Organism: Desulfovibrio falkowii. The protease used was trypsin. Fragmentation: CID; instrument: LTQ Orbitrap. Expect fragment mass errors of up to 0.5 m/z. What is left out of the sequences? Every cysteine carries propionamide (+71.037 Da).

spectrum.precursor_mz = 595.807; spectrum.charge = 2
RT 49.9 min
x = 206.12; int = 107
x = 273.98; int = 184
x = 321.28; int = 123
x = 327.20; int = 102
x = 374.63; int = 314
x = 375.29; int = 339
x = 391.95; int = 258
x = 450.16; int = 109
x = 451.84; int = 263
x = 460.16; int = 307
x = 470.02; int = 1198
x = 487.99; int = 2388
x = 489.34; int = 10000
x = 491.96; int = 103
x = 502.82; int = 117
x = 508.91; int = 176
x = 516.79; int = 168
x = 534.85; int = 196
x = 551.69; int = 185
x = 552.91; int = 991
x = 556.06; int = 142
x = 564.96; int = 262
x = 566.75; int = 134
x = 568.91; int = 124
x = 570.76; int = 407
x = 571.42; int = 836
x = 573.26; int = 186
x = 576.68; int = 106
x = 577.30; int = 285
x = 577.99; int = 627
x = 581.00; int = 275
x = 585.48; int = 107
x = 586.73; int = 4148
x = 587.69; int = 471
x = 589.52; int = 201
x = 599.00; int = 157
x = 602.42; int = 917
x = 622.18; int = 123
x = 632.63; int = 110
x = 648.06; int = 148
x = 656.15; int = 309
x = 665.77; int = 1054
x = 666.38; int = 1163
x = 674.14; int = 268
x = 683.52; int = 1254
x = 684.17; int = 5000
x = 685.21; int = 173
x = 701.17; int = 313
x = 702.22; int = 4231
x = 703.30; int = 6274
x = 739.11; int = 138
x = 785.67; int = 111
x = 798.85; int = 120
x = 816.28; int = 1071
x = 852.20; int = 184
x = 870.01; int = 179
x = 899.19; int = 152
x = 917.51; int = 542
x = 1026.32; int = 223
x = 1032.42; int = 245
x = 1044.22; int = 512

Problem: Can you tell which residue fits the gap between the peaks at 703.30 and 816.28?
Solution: The step is 112.98; leucine or isoleucine (L/I) has residue mass 113.08 and matches it.

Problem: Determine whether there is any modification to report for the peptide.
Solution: The answer is no.

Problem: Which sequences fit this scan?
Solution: TGDTLTIPACK, probability 0.99

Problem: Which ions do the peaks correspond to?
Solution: 391.95 = y3, 460.16 = a5, 470.02 = b5-H2O, 487.99 = b5, 489.34 = y4, 571.42 = b6-H2O, 586.73 = parent-H2O^2, 602.42 = y5, 684.17 = b7-H2O, 702.22 = b7, 703.30 = y6, 816.28 = y7, 917.51 = y8, 1026.32 = b10-H2O, 1032.42 = y9